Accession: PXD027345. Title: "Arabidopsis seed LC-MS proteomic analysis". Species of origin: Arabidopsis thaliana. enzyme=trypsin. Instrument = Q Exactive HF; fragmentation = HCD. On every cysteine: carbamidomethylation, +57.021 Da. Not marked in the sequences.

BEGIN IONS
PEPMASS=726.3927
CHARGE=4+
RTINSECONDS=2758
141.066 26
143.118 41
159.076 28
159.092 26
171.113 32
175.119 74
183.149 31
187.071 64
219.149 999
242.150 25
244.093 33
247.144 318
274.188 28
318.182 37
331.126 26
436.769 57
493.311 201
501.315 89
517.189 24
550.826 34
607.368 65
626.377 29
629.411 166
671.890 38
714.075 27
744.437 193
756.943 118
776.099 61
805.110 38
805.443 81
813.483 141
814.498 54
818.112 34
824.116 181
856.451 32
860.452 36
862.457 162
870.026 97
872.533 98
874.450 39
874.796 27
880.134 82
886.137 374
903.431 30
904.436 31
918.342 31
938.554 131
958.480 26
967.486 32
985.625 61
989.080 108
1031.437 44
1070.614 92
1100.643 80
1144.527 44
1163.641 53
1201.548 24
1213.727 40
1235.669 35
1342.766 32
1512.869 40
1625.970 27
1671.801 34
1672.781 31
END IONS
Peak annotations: 175.12 = y1 +R, 274.19 = y2 +V, 501.32 = y5 +GLG, 629.41 = y6 +K, 744.44 = y7 +D, 872.53 = y8 +K, 436.77 = y8++, 985.63 = y9 +L, 493.31 = y9++, 1100.64 = y10 +D, 550.83 = y10++, 1213.73 = y11 +L, 607.37 = y11++, 1342.77 = y12 +E, 671.89 = y12++, 1512.87 = y14 +GL, 756.94 = y14++, 1625.97 = y15 +L, 813.48 = y15++, 870.03 = y16++ +L, 938.55 = y17++ +H, 989.08 = y18++ +T, 1070.61 = y19++ +Y, 714.08 = y19+++, 1163.64 = y21++ +GE, 776.10 = y21+++, 805.11 = y22+++ +S, 1235.67 = y23++ +G, 824.12 = y23+++, 862.46 = y24+++ +D, 886.14 = y25+++ +A, 247.14 = b2 +FV, 318.18 = b3 +A, 1671.80 = b16-H2O, 219.15 = a2, 143.12 = int VA-CO, 159.08 = int AD-CO, 171.11 = int VA, 187.07 = int AD, 244.09 = int ADG, 331.13 = int ADGS, 805.44 = y22+++ isotope
Interpretation: FVADGSGEYTHLLGLELDLKDKGLGVR
Match confidence: 99%
PTMs: none; Elemental formula: C130H208N34O41; Monoisotopic mass: 2901.5236 Da; Bond coverage: 21 of 26; Residues the ladder does not order: F1-V2, G7-E8, G14-L15, G23-G25